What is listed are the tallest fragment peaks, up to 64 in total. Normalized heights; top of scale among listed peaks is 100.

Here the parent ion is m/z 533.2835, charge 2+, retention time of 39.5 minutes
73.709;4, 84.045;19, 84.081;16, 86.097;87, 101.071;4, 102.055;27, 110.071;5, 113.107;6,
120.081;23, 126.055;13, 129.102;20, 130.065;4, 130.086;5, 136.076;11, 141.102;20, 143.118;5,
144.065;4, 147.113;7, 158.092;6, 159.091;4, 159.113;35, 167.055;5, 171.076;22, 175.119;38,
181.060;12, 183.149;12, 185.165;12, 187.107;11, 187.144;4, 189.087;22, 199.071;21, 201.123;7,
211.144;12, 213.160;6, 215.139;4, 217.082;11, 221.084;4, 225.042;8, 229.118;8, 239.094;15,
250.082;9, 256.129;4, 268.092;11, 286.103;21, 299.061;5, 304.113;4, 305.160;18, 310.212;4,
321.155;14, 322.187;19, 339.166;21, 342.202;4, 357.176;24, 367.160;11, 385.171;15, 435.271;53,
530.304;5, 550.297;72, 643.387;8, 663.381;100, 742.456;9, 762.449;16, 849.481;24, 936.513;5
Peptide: ESSVLDIFR, 99%
Calculated mass: 1064.5502 Da | Precursor mass error: +2.1 ppm | Intensity explained: 66% | Protein's organism: Coprothermobacter proteolyticus | Precursor neutral mass: 1064.552 Da | Order taken from the database: none
What each peak is:
immonium E-H2O 84.045
immonium L/I 86.097
a1 102.055
immonium F 120.081
y1-NH3 158.092
internal SV-CO 159.113
y1 175.119
internal VL-CO 185.165
internal SV 187.107
a2 189.087
b2-H2O 199.071
internal LD-CO 201.123
internal VL 213.160
b2 217.082
internal LD 229.118
b3-H2O 286.103
b3 304.113
y2-NH3 305.160
y2 322.187
internal LDI 342.202
b4-H2O 385.171
y3 435.271
y4 550.297
y5 663.381
y6 762.449
y7 849.481
y8 936.513

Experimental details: Recorded for this sample: organism: SEM1b microbial consortium (Ruminiclostridium thermocellum, Coprothermobacter proteolyticus, Methanothermobacter thermautotrophicus and others); material: cells from culture; medium: spruce cellulose medium; time: 13 h. The digesting enzyme was trypsin. These are HCD spectra acquired on Q Exactive.